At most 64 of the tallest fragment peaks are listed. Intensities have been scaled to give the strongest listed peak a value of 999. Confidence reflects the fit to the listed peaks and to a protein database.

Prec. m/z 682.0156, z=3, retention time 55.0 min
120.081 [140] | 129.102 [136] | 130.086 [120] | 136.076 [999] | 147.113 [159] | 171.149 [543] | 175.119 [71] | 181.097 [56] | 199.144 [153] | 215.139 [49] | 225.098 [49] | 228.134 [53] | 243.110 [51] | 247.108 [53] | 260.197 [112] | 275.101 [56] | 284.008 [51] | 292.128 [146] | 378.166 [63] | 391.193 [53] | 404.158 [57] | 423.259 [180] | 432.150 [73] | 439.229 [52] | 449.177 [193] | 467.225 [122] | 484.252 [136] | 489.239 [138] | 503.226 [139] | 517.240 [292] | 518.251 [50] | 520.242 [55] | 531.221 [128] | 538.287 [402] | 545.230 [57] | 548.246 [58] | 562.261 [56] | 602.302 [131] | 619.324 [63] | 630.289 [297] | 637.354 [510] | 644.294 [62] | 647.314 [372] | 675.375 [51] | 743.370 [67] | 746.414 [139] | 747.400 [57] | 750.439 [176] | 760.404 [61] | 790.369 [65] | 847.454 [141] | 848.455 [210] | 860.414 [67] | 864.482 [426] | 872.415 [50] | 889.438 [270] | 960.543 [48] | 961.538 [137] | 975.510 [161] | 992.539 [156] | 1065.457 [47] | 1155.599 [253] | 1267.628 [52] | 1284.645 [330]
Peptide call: VVGGGNYIEYQNLVDYIK (99%)
Mods: none | Chemical formula: C94H142N22O29 | Theoretical neutral mass: 2043.0313 Da | Mass error: -3.1 ppm | Bond coverage: 13 of 17 | From protein: Sec1 family domain-containing protein 1 (SCFD1, Q8WVM8) | Position in protein: 595-612 | Observed mass: 2043.025 Da | Order taken from the database: G3-N6
Matched peaks: imm Y (136.076) | a2 (171.149) | y5 (637.354) | y7 (864.482) | y4 (538.287) | b7 (647.314) | y10 (1284.645) | b7-NH3 (630.289) | b9 (889.438) | y9 (1155.599) | y3 (423.259) | y6 (750.439) | y8-NH3 (975.510) | y1 (147.113) | y8 (992.539) | b2 (199.144) | internal-YQ (292.128) | y7-NH3 (847.454) | y1-H2O (129.102) | b6 (484.252) | b6-NH3 (467.225) | y1-NH3 (130.086) | y2 (260.197) | b8-NH3 (743.370) | internal-VDY (378.166) | a7 (619.324) | b8 (760.404) | internal-NYIE (520.242) | internal-NL (228.134) | y10-NH3 (1267.628) | internal-QN (243.110) | b9-NH3 (872.415)

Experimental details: Sample species: Homo sapiens. Fragmentation mode: HCD.